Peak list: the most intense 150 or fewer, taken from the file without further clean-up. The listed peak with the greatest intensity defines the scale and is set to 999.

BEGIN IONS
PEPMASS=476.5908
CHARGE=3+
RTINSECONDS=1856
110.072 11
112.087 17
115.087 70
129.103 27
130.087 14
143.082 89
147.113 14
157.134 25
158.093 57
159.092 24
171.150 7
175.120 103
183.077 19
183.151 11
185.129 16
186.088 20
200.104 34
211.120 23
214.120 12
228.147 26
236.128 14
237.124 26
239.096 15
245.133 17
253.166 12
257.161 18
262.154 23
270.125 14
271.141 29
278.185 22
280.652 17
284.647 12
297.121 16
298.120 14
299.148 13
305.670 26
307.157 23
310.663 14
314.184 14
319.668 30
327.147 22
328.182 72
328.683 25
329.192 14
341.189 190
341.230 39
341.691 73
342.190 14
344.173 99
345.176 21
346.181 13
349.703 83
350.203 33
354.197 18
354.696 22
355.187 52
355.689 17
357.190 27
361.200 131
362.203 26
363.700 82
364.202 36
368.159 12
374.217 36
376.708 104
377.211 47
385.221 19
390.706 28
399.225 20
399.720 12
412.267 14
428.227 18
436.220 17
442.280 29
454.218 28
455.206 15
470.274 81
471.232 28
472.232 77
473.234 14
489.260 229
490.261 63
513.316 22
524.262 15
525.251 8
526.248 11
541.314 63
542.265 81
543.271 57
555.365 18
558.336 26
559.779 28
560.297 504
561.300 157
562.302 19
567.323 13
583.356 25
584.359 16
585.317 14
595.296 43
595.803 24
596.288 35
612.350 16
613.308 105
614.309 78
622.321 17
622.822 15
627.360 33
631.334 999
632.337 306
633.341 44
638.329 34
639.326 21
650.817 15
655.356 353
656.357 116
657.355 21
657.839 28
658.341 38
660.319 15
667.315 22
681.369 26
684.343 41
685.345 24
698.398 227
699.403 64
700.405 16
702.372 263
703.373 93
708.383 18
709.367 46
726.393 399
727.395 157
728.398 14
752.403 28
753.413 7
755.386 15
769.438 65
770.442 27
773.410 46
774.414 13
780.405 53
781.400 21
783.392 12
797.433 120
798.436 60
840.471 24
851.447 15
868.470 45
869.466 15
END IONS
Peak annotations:
- 631.334: y5
- 560.297: y4
- 726.393: b7
- 655.356: b6
- 632.337: y5 isotope
- 702.372: y6
- 489.260: y3
- 698.398: a7
- 727.395: b7 isotope
- 561.300: y4 isotope
- 361.200: y2
- 797.433: b8
- 656.357: b6 isotope
- 175.120: y1
- 344.173: y2-NH3
- 703.373: y6 isotope
- 143.082: int. AA
- 363.700: b7++
- 470.274: b4
- 472.232: y3-NH3
- 328.182: b6++
- 115.087: int. AA-CO
- 769.438: a8
- 699.403: a7 isotope
- 490.261: y3 isotope
- 541.314: b5
- 798.436: b8 isotope
- 158.093: y1-NH3
- 780.405: b8-NH3
- 355.187: b7-NH3++
- 709.367: b7-NH3
- 773.410: y7
- 868.470: b9
- 633.341: y5 2nd isotope
- 341.230: b3
- 364.202: b7++ isotope
- 638.329: b6-NH3
- 200.104: int. AQ
- 627.360: a6
- 319.668: b6-NH3++
- 271.141: int. AAQ
- 442.280: a4
- 390.706: b8-NH3++
- 471.232: y9-NH3++
- 357.190: int. REA
- 770.442: a8 isotope
- 362.203: y2 isotope
- 328.683: b6++ isotope
- 157.134: a2
- 159.092: immonium W
- 840.471: a9
- 262.154: b5-H2O++
- 513.316: a5
- 354.696: b7-H2O++
- 639.326: b6-NH3 isotope
- 657.355: b6 2nd isotope
- 345.176: y2-NH3 isotope
- 186.088: int. AN
- 562.302: y4 2nd isotope
- 708.383: b7-H2O
- 622.321: y11++
- 112.087: immonium R-NH3
- 280.652: y4++
- 245.133: y3++
- 355.689: b7-NH3++ isotope
- 700.405: a7 2nd isotope
- 185.129: b2
- 851.447: b9-NH3
- 622.822: y11++ isotope
- 869.466: b9 isotope
- 728.398: b7 2nd isotope
- 473.234: y3-NH3 isotope
- 774.414: y7 isotope
- 214.120: int. AAA
Putative peptide: ALREANAAAAQWR (confidence 99%)
Modified residues: none
Elemental formula: C61H98N22O18
Calculated monoisotopic mass: 1426.7429 Da
Precursor mass error: +5.3 ppm
Cleavages seen: 11 of 12
Stretches of unproven order: A1-L2

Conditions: The material is from Homo sapiens. Fragmentation technique: HCD.